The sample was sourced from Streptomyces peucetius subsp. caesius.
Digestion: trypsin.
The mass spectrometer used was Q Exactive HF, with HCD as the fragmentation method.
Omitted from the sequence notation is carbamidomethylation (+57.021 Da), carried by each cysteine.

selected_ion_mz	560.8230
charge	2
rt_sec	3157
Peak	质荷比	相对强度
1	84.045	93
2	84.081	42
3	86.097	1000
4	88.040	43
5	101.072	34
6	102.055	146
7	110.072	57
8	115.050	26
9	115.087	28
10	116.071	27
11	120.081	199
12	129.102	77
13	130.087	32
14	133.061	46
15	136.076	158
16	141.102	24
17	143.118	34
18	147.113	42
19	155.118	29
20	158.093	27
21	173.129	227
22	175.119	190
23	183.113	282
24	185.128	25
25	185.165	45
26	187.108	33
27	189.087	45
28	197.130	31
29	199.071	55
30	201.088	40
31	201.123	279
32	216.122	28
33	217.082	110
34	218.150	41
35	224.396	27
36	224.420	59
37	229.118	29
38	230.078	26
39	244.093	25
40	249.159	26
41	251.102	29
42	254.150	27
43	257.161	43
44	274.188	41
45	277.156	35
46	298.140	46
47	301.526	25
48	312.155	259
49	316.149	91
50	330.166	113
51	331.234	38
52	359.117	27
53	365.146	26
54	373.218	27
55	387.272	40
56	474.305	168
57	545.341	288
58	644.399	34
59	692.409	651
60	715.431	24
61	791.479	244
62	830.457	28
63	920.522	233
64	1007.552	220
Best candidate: ISEVFASLVR (99%)
Mods: none
Elemental formula: C51H85N13O15
Explained intensity: 78%
Bonds covered: 9 of 9
Source protein: Ectoine hydroxylase (thpD, A0ABY6I3P5)
Observed mass: 1119.631 Da
What each peak is: 84.045 -> imm. E-H2O; 86.097 -> imm. L/I; 102.055 -> imm. E; 120.081 -> imm. F; 158.093 -> y1-NH3; 173.129 -> a2; 175.119 -> y1; 183.113 -> b2-H2O; 189.087 -> int. SE-CO; 199.071 -> int. SE-H2O; 201.123 -> b2; 217.082 -> int. SE; 229.118 -> int. EV; 257.161 -> y2-NH3; 274.188 -> y2; 298.140 -> int. SEV-H2O; 312.155 -> b3-H2O; 316.149 -> int. SEV; 330.166 -> b3; 387.272 -> y3; 474.305 -> y4; 545.341 -> y5; 692.409 -> y6; 791.479 -> y7; 920.522 -> y8; 1007.552 -> y9
Probable co-eluting peptide: GGDYLVDQDAAEILAK [z=3] - 115.050 -> b2; 147.113 -> y1; 218.150 -> y2; 230.078 -> b3; 331.234 -> y3; 644.399 -> y6; 715.431 -> y7; 830.457 -> y8